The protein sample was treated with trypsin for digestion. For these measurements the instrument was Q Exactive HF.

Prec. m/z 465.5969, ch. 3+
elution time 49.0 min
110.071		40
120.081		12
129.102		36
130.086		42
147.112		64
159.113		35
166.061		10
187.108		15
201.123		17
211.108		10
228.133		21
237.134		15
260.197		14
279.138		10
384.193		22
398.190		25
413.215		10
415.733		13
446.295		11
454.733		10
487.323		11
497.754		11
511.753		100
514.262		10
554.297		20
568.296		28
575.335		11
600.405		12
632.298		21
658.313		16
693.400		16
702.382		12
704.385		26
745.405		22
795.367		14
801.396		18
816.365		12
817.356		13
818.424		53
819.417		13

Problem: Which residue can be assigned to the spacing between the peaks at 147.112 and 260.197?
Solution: Between the peaks lies a gap of 113.085, matching leucine or isoleucine (L/I), for which the residue mass is 113.084.

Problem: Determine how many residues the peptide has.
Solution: Its length is 12 residues.

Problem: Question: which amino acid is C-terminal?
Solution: It is lysine (K).

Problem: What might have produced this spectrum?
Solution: IREDGSHINIIK (secure, 99%)

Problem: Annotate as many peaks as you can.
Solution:
511.753 b_9++
147.112 y_1
130.086 y_1-NH3
110.071 imm. H
129.102 y_1-H2O
568.296 b_10++
398.190 b_7++
228.133 int IN
554.297 y_10-H2O++
658.313 b_6
795.367 b_7
260.197 y_2
600.405 y_5
487.323 y_4
454.733 b_8++
514.262 b_4